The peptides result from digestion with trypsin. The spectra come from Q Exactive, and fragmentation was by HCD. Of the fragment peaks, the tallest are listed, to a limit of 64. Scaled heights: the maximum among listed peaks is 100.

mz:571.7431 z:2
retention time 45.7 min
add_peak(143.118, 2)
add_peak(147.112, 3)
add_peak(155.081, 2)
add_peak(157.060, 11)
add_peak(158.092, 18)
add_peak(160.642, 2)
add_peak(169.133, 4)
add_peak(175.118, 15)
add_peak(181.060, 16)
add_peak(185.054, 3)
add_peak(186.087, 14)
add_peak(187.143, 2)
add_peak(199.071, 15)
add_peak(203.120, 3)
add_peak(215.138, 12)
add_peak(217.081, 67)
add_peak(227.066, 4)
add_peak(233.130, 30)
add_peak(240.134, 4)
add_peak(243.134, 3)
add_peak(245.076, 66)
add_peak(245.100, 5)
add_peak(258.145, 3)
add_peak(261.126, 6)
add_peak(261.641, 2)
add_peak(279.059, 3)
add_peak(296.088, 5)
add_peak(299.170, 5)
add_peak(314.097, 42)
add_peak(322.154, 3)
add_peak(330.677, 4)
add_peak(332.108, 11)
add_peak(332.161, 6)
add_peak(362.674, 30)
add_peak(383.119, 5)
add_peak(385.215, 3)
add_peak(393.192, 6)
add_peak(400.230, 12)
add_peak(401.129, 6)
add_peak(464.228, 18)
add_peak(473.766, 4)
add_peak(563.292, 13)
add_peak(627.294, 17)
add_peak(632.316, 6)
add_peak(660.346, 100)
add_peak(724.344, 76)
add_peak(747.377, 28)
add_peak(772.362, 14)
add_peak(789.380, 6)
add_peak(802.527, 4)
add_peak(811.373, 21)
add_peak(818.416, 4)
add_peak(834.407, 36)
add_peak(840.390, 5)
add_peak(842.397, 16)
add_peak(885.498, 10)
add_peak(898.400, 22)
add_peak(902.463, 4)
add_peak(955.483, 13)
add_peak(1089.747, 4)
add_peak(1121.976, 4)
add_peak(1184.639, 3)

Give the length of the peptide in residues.
Peptide length = 10 residues.

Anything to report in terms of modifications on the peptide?
Yes, the peptide has oxidation on M9.

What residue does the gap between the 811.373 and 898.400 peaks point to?
Gap: 87.027 | Match: serine (S) | Residue mass: 87.032

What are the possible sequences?
DESSPYAAM[Oxidation]R (confident)

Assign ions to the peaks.
* 158.092 = y(1)-NH3
* 175.118 = y(1)
* 217.081 = a(2)
* 227.066 = b(2)-H2O
* 245.076 = b(2)
* 314.097 = b(3)-H2O
* 322.154 = y(2)
* 330.677 = y(6)-CH4SO++
* 332.108 = b(3)
* 332.161 = int. PYA
* 362.674 = y(6)++
* 393.192 = y(3)
* 400.230 = y(4)-CH4SO
* 401.129 = b(4)-H2O
* 464.228 = y(4)
* 563.292 = y(5)-CH4SO
* 627.294 = y(5)
* 660.346 = y(6)-CH4SO
* 724.344 = y(6)
* 747.377 = y(7)-CH4SO
* 811.373 = y(7)
* 834.407 = y(8)-CH4SO
* 898.400 = y(8)

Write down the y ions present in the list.
y1, y2, y3, y4, y5, y6, y7 and y8.